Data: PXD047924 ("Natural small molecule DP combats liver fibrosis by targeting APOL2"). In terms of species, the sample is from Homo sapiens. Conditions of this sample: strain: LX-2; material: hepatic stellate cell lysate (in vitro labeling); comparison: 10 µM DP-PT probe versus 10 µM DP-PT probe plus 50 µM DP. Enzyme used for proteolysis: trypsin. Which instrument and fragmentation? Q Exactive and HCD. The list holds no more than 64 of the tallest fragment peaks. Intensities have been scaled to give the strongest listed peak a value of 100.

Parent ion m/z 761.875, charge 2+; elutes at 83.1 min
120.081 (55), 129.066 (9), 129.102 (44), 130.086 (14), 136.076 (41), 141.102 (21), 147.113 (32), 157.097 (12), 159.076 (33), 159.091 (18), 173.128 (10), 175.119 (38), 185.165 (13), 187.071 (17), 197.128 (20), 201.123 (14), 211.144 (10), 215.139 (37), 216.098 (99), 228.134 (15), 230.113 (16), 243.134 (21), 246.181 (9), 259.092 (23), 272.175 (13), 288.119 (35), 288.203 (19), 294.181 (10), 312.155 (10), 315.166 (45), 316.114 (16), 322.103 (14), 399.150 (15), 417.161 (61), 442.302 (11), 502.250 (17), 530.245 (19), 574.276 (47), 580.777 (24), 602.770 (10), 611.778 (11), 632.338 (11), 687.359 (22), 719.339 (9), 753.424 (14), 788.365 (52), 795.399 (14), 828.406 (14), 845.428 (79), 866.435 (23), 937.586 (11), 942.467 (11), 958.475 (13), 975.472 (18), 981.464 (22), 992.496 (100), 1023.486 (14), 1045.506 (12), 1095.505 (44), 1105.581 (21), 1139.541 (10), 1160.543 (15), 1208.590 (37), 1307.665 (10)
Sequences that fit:
1) TNVLNDAYENLTR (0.99)
PTMs: none | Chemical formula: C64H103N19O24 | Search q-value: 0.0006 | Measured neutral mass: 1521.735 Da
Peak identities:
mz,ion
216.098,b_2
315.166,b_3
1095.505,y_9
136.076,immonium Y
175.119,y_1
1208.590,y_10
866.435,y_7
981.464,y_8
795.399,y_6
632.338,y_5
1307.665,y_11